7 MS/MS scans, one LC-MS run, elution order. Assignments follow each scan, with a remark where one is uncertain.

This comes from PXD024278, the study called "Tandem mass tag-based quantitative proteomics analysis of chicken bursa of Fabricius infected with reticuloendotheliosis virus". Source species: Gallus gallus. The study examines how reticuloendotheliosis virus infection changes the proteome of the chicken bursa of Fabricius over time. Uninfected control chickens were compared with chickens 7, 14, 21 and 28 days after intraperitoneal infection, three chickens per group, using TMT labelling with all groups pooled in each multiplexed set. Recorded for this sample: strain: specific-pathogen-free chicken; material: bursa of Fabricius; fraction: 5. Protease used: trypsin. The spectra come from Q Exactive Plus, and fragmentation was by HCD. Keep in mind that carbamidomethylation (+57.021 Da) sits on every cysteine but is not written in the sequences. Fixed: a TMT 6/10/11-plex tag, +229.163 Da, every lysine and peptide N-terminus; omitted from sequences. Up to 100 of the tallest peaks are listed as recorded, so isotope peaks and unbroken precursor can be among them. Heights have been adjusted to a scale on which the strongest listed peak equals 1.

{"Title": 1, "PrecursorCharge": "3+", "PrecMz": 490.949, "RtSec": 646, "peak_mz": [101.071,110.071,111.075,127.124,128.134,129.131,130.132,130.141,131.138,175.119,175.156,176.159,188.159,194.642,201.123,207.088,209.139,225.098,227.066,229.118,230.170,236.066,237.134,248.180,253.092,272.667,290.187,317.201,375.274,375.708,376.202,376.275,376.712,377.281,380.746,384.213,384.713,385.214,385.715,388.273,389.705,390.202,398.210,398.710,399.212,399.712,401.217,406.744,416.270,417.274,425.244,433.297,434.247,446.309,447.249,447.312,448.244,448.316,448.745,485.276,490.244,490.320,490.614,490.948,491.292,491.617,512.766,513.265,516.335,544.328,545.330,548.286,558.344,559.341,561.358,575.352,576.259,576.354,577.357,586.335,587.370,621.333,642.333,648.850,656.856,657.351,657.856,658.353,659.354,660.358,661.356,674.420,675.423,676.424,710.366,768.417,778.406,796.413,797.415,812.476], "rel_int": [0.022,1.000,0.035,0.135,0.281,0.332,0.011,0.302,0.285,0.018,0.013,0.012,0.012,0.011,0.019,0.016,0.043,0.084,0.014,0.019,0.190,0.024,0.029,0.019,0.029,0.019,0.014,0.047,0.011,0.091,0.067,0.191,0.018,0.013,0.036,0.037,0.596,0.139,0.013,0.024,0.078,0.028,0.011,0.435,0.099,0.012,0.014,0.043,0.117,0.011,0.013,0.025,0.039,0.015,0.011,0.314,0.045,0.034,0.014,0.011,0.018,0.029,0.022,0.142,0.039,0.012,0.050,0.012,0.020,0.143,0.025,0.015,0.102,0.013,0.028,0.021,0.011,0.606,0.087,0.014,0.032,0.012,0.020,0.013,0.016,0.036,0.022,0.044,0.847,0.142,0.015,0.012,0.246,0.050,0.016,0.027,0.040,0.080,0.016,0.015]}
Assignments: 101.07 imm. Q; 110.07 imm. H; 111.08 imm. H isotope; 127.12 reporter; 128.13 reporter; 129.13 reporter; 130.13 reporter; 130.14 reporter; 131.14 reporter; 201.12 int(VE-CO); 209.14 int(HV-CO); 225.10 int(DH-CO); 229.12 int(VE); 230.17 whole tag; 237.13 int(HV); 253.09 int(DH); 317.20 b1; 376.28 y1; 377.28 y1 isotope; 388.27 a2; 389.71 b5-H2O++; 390.20 b5-H2O++ isotope; 398.71 b5++; 399.21 b5++ isotope; 399.71 b5++ 2nd isotope; 406.74 y5++; 416.27 b2; 417.27 b2 isotope; 447.31 y2; 448.24 b6++; 448.32 y2 isotope; 448.75 b6++ isotope; 485.28 precursor-NH3+++; 490.95 precursor+++; 512.77 b7++; 513.27 b7++ isotope; 516.34 a3; 544.33 b3; 545.33 b3 isotope; 548.29 b8++; 558.34 y3-H2O; 576.35 y3; 577.36 y3 isotope; 642.33 b4-NH3; 659.35 b4; 660.36 b4 isotope; 661.36 b4 2nd isotope; 675.42 y4; 676.42 y4 isotope; 768.42 a5; 778.41 b5-H2O; 796.41 b5; 797.42 b5 isotope; 812.48 y5
Putative peptide: SVQDHVEAK
Match probability: 99%
PTMs: only the fixed ones | Bond coverage: 8 of 8 | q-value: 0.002 | Taxon: Gallus gallus

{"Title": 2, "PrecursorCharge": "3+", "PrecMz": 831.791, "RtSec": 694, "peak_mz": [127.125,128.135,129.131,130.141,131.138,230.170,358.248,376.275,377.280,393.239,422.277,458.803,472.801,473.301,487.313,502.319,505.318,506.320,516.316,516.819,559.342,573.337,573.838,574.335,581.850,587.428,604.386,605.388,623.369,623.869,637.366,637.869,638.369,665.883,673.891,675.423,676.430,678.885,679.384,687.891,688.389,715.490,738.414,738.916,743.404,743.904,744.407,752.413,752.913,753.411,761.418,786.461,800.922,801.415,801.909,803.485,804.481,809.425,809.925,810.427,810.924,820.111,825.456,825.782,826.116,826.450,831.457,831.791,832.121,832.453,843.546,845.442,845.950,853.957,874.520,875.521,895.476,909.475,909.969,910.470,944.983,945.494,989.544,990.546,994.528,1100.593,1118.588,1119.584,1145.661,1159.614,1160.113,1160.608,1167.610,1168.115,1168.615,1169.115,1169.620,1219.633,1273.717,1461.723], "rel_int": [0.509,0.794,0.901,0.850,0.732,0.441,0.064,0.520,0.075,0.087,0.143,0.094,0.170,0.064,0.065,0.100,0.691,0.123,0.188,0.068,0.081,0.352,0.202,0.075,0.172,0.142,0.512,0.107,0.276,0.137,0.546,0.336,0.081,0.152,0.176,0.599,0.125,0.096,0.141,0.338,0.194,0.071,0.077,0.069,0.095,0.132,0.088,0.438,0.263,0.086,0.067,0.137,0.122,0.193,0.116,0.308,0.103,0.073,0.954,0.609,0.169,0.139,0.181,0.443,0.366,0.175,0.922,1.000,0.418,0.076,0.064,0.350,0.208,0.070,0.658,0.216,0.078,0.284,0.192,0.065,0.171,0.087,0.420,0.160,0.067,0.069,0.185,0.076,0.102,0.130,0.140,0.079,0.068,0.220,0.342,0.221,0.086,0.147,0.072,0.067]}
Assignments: 127.13 reporter; 128.14 reporter; 129.13 reporter; 130.14 reporter; 131.14 reporter; 230.17 whole tag; 358.25 b2++; 376.28 y1; 377.28 y1 isotope; 393.24 y5-H2O++; 422.28 b3++; 472.80 b4++; 473.30 b4++ isotope; 487.31 y2-H2O; 505.32 y2; 506.32 y2 isotope; 516.32 b5++; 516.82 b5++ isotope; 573.34 b6++; 573.84 b6++ isotope; 574.34 b6++ 2nd isotope; 587.43 b1; 604.39 y3; 605.39 y3 isotope; 637.37 b7++; 637.87 b7++ isotope; 638.37 b7++ 2nd isotope; 675.42 y4; 676.43 y4 isotope; 678.89 b8-H2O++; 679.38 b8-NH3++; 687.89 b8++; 688.39 b8++ isotope; 715.49 b2; 743.40 b9-H2O++; 743.90 b9-NH3++; 744.41 b9-NH3++ isotope; 752.41 b9++; 752.91 b9++ isotope; 753.41 b9++ 2nd isotope; 786.46 y5-NH3; 800.92 b10-H2O++; 801.42 b10-NH3++; 801.91 b10-NH3++ isotope; 803.49 y5; 804.48 y5 isotope; 809.93 b10++; 810.43 b10++ isotope; 810.92 b10++ 2nd isotope; 825.46 precursor-H2O+++; 825.78 precursor-NH3+++; 826.12 precursor-NH3+++ isotope; 826.45 precursor-NH3+++ 2nd isotope; 831.46 precursor+++; 831.79 precursor+++ isotope; 832.12 precursor+++ 2nd isotope; 832.45 precursor+++ 3rd isotope; 843.55 b3; 845.44 b11++; 845.95 b11++ isotope; 874.52 y6; 875.52 y6 isotope; 909.48 b12++; 909.97 b12++ isotope; 910.47 b12++ 2nd isotope; 944.98 b13++; 989.54 y7; 990.55 y7 isotope; 994.53 b14++; 1100.59 y8-H2O; 1118.59 y8; 1119.58 y8 isotope; 1145.66 b6; 1219.63 y9; 1273.72 b7; 1461.72 y11
Putative peptide: KQQTSNQTEN(+0.98)AQAVEK picked at isotope +1
Match probability: 90%
PTMs: deamidation on N10 | Bond coverage: 15 of 15 | Taxon: Gallus gallus

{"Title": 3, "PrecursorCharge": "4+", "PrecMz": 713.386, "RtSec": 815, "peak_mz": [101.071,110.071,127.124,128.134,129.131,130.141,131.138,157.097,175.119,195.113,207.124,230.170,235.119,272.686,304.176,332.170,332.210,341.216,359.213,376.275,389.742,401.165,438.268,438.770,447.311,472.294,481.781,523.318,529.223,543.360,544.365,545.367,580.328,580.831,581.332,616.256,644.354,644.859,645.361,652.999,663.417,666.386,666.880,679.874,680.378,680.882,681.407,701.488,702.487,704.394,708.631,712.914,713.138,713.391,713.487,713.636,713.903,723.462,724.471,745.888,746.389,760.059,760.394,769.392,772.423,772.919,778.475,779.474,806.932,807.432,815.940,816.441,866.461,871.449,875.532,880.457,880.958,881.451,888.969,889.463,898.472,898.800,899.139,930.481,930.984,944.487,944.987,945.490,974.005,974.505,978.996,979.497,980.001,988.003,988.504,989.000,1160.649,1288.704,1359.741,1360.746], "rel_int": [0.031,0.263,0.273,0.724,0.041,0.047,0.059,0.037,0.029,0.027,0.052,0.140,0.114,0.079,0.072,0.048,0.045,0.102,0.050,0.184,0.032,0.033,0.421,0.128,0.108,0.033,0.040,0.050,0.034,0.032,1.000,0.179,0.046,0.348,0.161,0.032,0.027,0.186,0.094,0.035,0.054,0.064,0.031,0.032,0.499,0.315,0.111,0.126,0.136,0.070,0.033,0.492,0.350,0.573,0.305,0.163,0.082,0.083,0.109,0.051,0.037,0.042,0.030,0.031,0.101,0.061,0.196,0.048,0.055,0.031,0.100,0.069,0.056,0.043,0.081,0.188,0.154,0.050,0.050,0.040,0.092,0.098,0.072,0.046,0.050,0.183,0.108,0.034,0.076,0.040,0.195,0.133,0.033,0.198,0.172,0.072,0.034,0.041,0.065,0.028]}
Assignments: 101.07 imm. Q; 110.07 imm. H; 127.12 reporter; 128.13 reporter; 129.13 reporter; 130.14 reporter; 131.14 reporter; 195.11 int(PP); 207.12 int(PH-CO); 230.17 whole tag; 235.12 int(PH); 272.69 y3++; 332.17 int(PPH); 341.22 y4++; 359.21 b1; 376.28 y1; 389.74 y5++; 401.17 int(PSSE); 438.27 y6++; 438.77 y6++ isotope; 447.31 y2; 472.29 b2; 481.78 y7++; 523.32 b5++; 529.22 int(PSSEQ); 544.37 y3; 545.37 y3 isotope; 580.83 b6++; 581.33 b6++ isotope; 616.26 int(PSSEQS); 644.86 b7++; 645.36 b7++ isotope; 663.42 y4-H2O; 680.38 b8++; 680.88 b8++ isotope; 708.63 precursor-H2O++++; 713.14 precursor++++; 713.39 precursor++++ isotope; 713.64 precursor++++ 2nd isotope; 745.89 y12++; 746.39 y12++ isotope; 769.39 b17+++; 772.42 b10++; 772.92 b10++ isotope; 778.48 y5; 779.47 y5 isotope; 806.93 b11-H2O++; 807.43 b11-H2O++ isotope; 815.94 b11++; 816.44 b11++ isotope; 871.45 b12-H2O++; 875.53 y6; 880.46 b12++; 880.96 b12++ isotope; 944.49 b13++; 944.99 b13++ isotope; 945.49 b13++ 2nd isotope; 979.00 b14-H2O++; 979.50 b14-H2O++ isotope; 980.00 b14-H2O++ 2nd isotope; 988.00 b14++; 988.50 b14++ isotope; 989.00 b14++ 2nd isotope; 1160.65 b6; 1288.70 b7; 1359.74 b8; 1360.75 b8 isotope
Putative peptide: ELSKEDQAPSSEQSPPHPAK picked at isotope +1
Match probability: 99%
PTMs: only the fixed ones | Bond coverage: 16 of 19 | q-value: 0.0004 | Taxon: Gallus gallus

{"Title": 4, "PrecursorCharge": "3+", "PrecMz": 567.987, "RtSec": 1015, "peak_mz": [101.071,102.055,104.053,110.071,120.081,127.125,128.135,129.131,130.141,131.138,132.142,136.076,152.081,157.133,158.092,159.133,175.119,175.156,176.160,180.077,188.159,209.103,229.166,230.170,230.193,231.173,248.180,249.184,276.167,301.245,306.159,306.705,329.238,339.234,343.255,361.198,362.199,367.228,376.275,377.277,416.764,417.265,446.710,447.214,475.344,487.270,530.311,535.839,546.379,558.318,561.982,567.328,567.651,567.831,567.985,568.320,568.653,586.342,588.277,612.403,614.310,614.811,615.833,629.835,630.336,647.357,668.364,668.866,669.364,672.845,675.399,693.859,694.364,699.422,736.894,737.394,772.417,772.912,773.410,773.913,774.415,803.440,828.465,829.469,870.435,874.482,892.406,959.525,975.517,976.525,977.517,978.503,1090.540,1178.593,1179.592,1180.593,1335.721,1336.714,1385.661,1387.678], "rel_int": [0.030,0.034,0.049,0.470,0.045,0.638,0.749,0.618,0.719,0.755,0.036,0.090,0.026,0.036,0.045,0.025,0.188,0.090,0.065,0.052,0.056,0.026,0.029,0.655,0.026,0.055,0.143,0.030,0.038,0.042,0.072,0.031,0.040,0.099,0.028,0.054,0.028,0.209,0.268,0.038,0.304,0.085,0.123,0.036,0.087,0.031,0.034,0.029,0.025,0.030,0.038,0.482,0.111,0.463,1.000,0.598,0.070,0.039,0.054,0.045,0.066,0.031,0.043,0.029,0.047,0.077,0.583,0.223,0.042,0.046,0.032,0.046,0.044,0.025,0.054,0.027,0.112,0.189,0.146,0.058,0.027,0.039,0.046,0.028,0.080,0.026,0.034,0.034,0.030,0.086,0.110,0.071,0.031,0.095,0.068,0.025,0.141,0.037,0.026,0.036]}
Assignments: 110.07 imm. H; 120.08 imm. F; 127.13 reporter; 128.14 reporter; 129.13 reporter; 130.14 reporter; 131.14 reporter; 132.14 reporter isotope; 230.17 whole tag; 231.17 whole tag isotope; 306.71 y3++; 339.23 a1; 367.23 b1; 376.28 y1; 377.28 y1 isotope; 446.71 b6++; 447.21 b6++ isotope; 475.34 y2; 561.98 precursor-H2O+++; 567.99 precursor+++; 568.32 precursor+++ isotope; 568.65 precursor+++ 2nd isotope; 612.40 y3; 614.31 b9++; 614.81 b9++ isotope; 668.36 y10++; 668.87 y10++ isotope; 669.36 y10++ 2nd isotope; 892.41 b6; 1090.54 b8; 1335.72 y10; 1336.71 y10 isotope
Putative peptide: HPGSFDVVHVK, carrying a sodium ion in place of a proton (+21.982 Da) at an undetermined site
Match probability: 90%

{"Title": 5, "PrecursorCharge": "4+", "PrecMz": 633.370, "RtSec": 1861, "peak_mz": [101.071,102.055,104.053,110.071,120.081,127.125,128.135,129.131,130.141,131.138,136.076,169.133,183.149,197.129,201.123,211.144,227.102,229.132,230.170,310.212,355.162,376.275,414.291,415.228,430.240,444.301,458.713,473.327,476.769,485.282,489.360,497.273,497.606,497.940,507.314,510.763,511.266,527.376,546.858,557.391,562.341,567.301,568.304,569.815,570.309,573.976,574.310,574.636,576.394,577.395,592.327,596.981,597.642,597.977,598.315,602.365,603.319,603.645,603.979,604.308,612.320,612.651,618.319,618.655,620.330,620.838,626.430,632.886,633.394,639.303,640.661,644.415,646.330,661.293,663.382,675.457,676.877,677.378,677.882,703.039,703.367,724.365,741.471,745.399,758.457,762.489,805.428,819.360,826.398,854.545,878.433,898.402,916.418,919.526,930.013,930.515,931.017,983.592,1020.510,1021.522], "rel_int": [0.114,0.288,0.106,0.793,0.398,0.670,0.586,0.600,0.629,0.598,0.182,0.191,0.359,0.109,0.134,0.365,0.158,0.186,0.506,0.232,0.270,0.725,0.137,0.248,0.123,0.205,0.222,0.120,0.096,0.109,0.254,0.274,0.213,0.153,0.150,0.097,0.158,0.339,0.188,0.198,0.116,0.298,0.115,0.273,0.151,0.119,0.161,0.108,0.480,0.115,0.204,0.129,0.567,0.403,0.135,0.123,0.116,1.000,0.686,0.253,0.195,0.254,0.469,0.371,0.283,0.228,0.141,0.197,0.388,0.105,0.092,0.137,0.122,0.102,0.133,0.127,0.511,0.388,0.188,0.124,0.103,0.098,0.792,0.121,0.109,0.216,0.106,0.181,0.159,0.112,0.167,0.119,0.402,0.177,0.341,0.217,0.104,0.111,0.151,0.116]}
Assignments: 101.07 imm. Q; 102.06 imm. E; 127.13 reporter; 128.14 reporter; 129.13 reporter; 130.14 reporter; 131.14 reporter; 230.17 whole tag; 376.28 y1; 444.30 b2; 489.36 y2; 557.39 b3; 576.39 y3; 577.40 y3 isotope; 644.42 b4; 675.46 y4; 758.46 b5; 762.49 y5
Putative peptide: TILSNQTVDIPEQVSVSLK picked at isotope +1
Match probability: 90%
PTMs: only the fixed ones | Bond coverage: 9 of 18 | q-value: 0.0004 | Taxon: Gallus gallus

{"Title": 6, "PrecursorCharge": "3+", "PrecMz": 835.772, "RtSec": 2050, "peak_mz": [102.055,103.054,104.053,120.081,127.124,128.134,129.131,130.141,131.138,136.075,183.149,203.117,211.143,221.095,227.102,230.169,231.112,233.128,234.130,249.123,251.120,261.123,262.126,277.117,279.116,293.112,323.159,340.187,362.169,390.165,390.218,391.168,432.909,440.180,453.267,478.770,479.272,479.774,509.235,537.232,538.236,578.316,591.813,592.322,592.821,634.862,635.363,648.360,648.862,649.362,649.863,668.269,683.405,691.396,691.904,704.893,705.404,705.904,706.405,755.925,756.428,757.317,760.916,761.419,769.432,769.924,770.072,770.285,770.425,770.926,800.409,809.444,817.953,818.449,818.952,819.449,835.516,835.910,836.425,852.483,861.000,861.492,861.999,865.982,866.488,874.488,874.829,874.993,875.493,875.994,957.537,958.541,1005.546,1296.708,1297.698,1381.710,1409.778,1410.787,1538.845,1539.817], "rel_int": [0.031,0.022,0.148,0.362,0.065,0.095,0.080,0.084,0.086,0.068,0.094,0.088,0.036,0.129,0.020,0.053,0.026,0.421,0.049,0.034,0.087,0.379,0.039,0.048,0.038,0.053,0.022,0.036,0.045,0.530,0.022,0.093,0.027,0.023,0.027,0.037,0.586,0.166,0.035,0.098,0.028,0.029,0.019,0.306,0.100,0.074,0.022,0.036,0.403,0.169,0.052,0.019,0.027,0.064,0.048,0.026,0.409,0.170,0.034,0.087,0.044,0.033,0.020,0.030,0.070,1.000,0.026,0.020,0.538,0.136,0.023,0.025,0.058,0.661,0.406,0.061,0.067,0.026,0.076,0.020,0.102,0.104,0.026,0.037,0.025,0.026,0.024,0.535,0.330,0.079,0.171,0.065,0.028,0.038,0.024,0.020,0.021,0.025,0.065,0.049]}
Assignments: 102.06 imm. E; 104.05 imm. M; 120.08 imm. F; 127.12 reporter; 128.13 reporter; 129.13 reporter; 130.14 reporter; 131.14 reporter; 136.08 imm. Y; 183.15 int(PI-CO); 211.14 int(PI); 221.10 y2; 227.10 int(PE); 230.17 whole tag; 233.13 int(PY-CO); 234.13 int(PY-CO) isotope; 249.12 int(EF-CO); 251.12 int(FM-CO); 261.12 int(PY); 262.13 int(PY) isotope; 277.12 int(EF); 279.12 int(FM); 293.11 int(YE); 340.19 int(PEL); 390.17 int(PYE); 391.17 int(PYE) isotope; 440.18 int(YEF); 453.27 int(PELL); 479.27 b5++; 479.77 b5++ isotope; 537.23 int(PYEF); 538.24 int(PYEF) isotope; 592.32 b7++; 592.82 b7++ isotope; 648.86 b8++; 649.36 b8++ isotope; 649.86 b8++ 2nd isotope; 668.27 int(PYEFM); 705.40 b9++; 705.90 b9++ isotope; 706.41 b9++ 2nd isotope; 757.32 y6; 760.92 b10-H2O++; 761.42 b10-NH3++; 769.92 b10++; 770.43 b10++ isotope; 770.93 b10++ 2nd isotope; 809.44 b11-H2O++; 818.45 b11++; 818.95 b11++ isotope; 819.45 b11++ 2nd isotope; 865.98 b12-H2O++; 866.49 b12-H2O++ isotope; 874.99 b12++; 875.49 b12++ isotope; 875.99 b12++ 2nd isotope; 957.54 b5; 958.54 b5 isotope; 1296.71 b8; 1538.85 b10
Putative peptide: TN(-17.03)GKDPELLEPIPYEFMA
Match probability: 35%
Also possible: another sequence or form 65%

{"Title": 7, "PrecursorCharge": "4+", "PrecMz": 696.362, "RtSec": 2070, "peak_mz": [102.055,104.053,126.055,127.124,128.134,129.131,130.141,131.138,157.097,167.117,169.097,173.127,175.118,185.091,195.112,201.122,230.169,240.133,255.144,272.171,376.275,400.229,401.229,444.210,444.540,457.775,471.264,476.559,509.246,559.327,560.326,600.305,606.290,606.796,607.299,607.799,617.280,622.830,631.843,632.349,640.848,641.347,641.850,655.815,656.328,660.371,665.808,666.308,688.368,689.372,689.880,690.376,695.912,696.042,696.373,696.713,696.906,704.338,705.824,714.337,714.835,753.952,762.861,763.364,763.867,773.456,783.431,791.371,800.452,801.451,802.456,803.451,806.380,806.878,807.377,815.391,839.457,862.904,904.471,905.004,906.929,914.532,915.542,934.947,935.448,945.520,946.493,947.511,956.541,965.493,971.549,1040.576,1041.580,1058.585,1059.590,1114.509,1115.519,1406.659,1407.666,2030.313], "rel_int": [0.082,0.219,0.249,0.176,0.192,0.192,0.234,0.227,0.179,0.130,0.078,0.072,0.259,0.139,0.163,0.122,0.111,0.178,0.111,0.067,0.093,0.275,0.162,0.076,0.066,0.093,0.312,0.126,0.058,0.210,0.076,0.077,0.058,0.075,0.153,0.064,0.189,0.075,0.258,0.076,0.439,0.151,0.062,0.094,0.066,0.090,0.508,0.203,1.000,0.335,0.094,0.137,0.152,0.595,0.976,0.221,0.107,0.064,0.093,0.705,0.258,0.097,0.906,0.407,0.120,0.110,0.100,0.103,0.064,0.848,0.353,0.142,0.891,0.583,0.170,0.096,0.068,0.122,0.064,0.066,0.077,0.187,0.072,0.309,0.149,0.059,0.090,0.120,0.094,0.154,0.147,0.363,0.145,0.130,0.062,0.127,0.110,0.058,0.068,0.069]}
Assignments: none made
Putative peptide: no peptide assigned